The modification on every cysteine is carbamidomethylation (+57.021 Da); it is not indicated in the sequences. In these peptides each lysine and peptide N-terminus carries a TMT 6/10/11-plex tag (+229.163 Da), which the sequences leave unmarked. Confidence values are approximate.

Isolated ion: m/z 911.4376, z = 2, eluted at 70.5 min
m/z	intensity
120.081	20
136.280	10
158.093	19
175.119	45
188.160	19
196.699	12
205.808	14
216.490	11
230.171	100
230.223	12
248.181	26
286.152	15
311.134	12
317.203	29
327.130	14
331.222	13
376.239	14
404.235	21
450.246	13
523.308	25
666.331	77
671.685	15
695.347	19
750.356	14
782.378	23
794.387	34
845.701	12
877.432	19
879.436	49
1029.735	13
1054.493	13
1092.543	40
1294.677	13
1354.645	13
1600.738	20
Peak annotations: 175.119 -> y1, 450.246 -> y3, 695.347 -> y6, 782.378 -> y7, 317.203 -> b1, 404.235 -> b2, 666.331 -> b4, 794.387 -> b5, 158.093 -> y1-NH3, 286.152 -> y2-NH3, 1092.543 -> y10-CH4SO, 1354.645 -> y12-CH4SO, 877.432 -> b6-CH4SO, 376.239 -> a2, 523.308 -> a3, 879.436 -> parent-CH4SO++, 120.081 -> immonium F, 230.171 -> cleaved tag
Sequence: SSFDQM[+15.9949]VSGTSFQR, very strong
Modifications: oxidation on M6
Theoretical neutral mass: 1820.8566 Da
Error: +2.2 ppm
Matched intensity: 70%
Cleavages seen: 8 of 13
Protein match: 2-oxoglutarate dehydrogenase-like, mitochondrial (Ogdhl, E9Q7L0)
Species: Mus musculus
Observed mass: 1820.861 Da
Order taken from the database: F3-D4, M6-V7, G9-S11, F12-Q13

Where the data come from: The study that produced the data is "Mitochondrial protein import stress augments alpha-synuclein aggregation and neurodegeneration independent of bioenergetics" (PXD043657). The sample originates from Mus musculus. Sample conditions: material: spinal cord, Triton X-100 insoluble fraction; extract: 0.5% Triton X-100 insoluble fraction. Digestion protease: trypsin. For these measurements the instrument was Orbitrap Fusion Lumos.